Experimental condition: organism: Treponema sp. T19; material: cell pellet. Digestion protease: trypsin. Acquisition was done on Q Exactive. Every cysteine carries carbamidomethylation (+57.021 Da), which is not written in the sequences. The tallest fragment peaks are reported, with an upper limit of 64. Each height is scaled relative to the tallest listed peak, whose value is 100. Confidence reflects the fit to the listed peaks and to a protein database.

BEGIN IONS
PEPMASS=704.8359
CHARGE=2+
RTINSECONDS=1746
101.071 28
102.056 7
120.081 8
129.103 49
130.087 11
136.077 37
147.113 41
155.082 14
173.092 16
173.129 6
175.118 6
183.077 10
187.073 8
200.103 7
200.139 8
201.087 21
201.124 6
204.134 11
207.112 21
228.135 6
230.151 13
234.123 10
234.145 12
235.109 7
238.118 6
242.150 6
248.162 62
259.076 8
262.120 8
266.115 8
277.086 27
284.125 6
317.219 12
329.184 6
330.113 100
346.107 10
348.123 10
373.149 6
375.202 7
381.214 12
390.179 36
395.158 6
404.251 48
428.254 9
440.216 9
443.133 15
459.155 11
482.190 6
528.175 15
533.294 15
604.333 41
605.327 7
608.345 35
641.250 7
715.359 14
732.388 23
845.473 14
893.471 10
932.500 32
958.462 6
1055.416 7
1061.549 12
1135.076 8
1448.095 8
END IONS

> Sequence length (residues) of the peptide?
13 residues.

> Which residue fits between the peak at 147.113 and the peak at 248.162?
The interval measures 101.049 and matches threonine (T), residue mass 101.048.

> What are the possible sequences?
EAM[+15.9949]ESLQAEGVTK (almost certain, 99%)

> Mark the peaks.
101.071 = immonium Q | 102.056 = a1 | 129.103 = y1-H2O | 130.087 = y1-NH3 | 147.113 = y1 | 173.092 = a2 | 173.129 = SL-CO internal | 183.077 = b2-H2O | 187.073 = EG internal | 200.103 = QA internal | 201.087 = b2 | 201.124 = SL internal | 230.151 = y2-H2O | 242.150 = LQ internal | 248.162 = y2 | 259.076 = M[+15.9949]E-H2O internal | 277.086 = M[+15.9949]E internal | 284.125 = b3-CH4SO | 329.184 = SLQ internal | 330.113 = b3-H2O | 348.123 = b3 | 404.251 = y4 | 459.155 = b4-H2O | 533.294 = y5 | 604.333 = y6 | 715.359 = y7-NH3 | 732.388 = y7 | 845.473 = y8 | 932.500 = y9 | 1061.549 = y10

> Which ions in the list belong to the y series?
y1, y2, y4, y5, y6, y7, y8, y9 and y10.